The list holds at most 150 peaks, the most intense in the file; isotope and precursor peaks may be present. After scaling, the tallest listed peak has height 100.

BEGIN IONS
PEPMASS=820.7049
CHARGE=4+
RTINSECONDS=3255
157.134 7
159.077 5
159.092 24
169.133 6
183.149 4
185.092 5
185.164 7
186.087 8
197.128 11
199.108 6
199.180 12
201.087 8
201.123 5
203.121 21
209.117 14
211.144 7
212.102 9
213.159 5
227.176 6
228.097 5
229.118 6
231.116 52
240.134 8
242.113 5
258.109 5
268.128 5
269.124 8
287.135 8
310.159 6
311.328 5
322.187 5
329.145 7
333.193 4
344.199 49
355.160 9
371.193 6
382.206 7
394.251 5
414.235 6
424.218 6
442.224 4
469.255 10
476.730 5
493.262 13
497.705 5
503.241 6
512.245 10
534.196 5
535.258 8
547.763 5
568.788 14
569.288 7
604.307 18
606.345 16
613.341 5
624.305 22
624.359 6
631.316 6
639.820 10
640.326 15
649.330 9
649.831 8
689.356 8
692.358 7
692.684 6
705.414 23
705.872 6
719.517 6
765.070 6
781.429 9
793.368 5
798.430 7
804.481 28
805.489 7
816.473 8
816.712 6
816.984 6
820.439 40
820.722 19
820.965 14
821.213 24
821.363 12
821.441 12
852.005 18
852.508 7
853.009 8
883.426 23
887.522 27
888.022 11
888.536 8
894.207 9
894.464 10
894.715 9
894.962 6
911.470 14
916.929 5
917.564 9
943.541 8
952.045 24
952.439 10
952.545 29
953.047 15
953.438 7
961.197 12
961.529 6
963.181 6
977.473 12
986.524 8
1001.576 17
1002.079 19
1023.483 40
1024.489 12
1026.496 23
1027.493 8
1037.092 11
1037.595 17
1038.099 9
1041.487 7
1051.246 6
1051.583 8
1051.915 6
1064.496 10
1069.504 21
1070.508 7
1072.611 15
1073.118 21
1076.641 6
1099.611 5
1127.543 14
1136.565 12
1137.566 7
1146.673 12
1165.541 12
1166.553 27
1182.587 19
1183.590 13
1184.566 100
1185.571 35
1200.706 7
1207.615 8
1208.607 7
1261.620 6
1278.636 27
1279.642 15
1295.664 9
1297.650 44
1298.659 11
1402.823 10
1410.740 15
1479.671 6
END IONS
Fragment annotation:
493.262: y(5)
606.345: y(6) +I
705.414: y(7) +V
804.481: y(8) +V
917.564: y(9) +I
1146.673: y(12) +ASA
1402.823: y(14) +AK[Carbamidomethyl]
852.005: y(17)(2+) +ATK
887.522: y(18)(2+) +A
952.045: y(19)(2+) +E
1001.576: y(20)(2+) +V
1037.092: y(21)(2+) +A
1072.611: y(22)(2+) +A
1051.246: y(33)(3+)
186.087: b(3) +GAG
287.135: b(4) +T
952.439: b(11)
476.730: b(11)(2+)
1023.483: b(12) +A
512.245: b(12)(2+)
1136.565: b(13) +I
568.788: b(13)(2+)
1207.615: b(14) +A
604.307: b(14)(2+)
1278.636: b(15) +A
639.820: b(15)(2+)
689.356: b(16)(2+) +V
344.199: y(7)-18(2+)
943.541: y(19)-17(2+)
269.124: b(4)-18
382.206: b(5)-18
503.241: b(12)-18(2+)
371.193: int AAVE
569.288: b(13)(2+)+i
640.326: b(15)(2+)+i
805.489: y(8)+i
852.508: y(17)(2+)+i
853.009: y(17)(2+)+2i
888.022: y(18)(2+)+i
952.545: y(19)(2+)+i
953.047: y(19)(2+)+2i
953.438: b(11)+i
1002.079: y(20)(2+)+i
1024.489: b(12)+i
1037.595: y(21)(2+)+i
1038.099: y(21)(2+)+2i
1051.583: y(33)(3+)+i
1051.915: y(33)(3+)+2i
1073.118: y(22)(2+)+i
1137.566: b(13)+i
1279.642: b(15)+i
Peptide: GAGTIDASHAAAIAAVEAATKAK[Carbamidomethyl]ASAIVVITTSGK
Certainty: 65%
Alternatives: GAGTIDASHAAAIAAVEAATK[Carbamidomethyl]AKASAIVVITTSGK (5%); something unlisted (30%)
Too few site-determining ions to place the modification firmly.
Measured neutral mass: 3278.790 Da

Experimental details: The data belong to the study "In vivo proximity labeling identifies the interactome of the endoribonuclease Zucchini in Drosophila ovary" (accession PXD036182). The sample is from Drosophila melanogaster. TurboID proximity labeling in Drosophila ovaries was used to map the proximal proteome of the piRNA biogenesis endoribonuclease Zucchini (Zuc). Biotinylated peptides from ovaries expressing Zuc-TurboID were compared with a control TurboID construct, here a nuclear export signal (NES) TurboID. Ovaries lysed in SDS, acetone precipitated, urea denatured, reduced, alkylated, trypsin digested; biotinylated peptides enriched on streptavidin beads and eluted with acetonitrile/TFA; label-free LC-MS/MS on Orbitrap Eclipse. Recorded for this sample: material: ovary; extract: streptavidin-enriched biotinylated peptides. The protein sample was treated with trypsin for digestion. Mass spectrometer: Orbitrap Eclipse. Fragmentation method: HCD.